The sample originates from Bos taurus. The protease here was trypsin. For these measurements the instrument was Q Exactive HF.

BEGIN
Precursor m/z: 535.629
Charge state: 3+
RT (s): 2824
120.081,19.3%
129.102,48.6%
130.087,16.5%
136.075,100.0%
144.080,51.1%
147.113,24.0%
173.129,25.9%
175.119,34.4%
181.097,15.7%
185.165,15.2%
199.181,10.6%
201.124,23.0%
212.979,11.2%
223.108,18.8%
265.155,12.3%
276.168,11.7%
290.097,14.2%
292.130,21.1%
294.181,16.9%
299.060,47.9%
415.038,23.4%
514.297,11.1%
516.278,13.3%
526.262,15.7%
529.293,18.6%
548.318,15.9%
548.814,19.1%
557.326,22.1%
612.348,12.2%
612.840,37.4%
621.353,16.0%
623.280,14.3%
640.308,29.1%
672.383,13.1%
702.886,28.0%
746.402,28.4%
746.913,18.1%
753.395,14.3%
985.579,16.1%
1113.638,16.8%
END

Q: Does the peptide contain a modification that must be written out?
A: Nope.

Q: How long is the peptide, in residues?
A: 14 residues in total.

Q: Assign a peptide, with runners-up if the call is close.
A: LSYQQSLLRPASNK (confident, 99%)

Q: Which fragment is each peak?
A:
imm. Y	136.075
y1-H2O	129.102
y11-NH3++	612.840
y13++	746.402
y12++	702.886
a2	173.129
y1	147.113
b2	201.124
y10++	557.326
int YQ	292.130
y10-NH3++	548.814
y10	1113.638
y1-NH3	130.087
y9	985.579
y11++	621.353
y10-H2O++	548.318
y5	516.278
y6	672.383
y11-H2O++	612.348

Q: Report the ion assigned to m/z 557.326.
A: That peak, m/z 557.326, is y10++: the last 10 residues (QSLLRPASNK), charge 2+.

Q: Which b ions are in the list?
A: b2.